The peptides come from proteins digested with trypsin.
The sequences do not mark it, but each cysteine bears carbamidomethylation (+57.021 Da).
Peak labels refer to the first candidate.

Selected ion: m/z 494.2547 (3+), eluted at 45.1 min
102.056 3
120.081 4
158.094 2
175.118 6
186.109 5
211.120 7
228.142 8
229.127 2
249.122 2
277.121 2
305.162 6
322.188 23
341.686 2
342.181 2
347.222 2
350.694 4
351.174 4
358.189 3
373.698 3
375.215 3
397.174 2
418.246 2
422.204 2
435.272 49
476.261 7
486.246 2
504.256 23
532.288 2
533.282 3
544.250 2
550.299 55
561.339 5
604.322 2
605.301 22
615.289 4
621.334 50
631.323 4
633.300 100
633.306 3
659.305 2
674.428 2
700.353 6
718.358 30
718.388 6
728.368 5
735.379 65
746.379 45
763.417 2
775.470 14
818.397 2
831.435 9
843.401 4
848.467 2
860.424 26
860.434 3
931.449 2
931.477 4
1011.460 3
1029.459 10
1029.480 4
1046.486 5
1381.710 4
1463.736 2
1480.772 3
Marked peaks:
- 175.118: y1
- 322.188: y2
- 435.272: y3
- 550.299: y4
- 621.334: y5
- 735.379: y6
- 848.467: y7
- 228.142: b2
- 375.215: b3
- 504.256: b4
- 633.300: b5
- 746.379: b6
- 373.698: b6++
- 860.424: b7
- 931.449: b8
- 1046.486: b9
- 158.094: y1-NH3
- 305.162: y2-NH3
- 418.246: y3-NH3
- 532.288: y4-H2O
- 718.358: y6-NH3
- 831.435: y7-NH3
- 211.120: b2-NH3
- 358.189: b3-NH3
- 486.246: b4-H2O
- 615.289: b5-H2O
- 728.368: b6-H2O
- 843.401: b7-NH3
- 422.204: b7-NH3++
- 1029.459: b9-NH3
- 347.222: a3
- 476.261: a4
- 605.301: a5
- 718.388: a6
- 102.056: imm E
- 120.081: imm F
Rank 1: ARFEELNADLFR
Assignment confidence: 0.99
Calculated monoisotopic mass: 1479.7470 Da; Bond coverage: 10 of 11; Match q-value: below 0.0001; Residues whose order the peaks leave open: A1-R2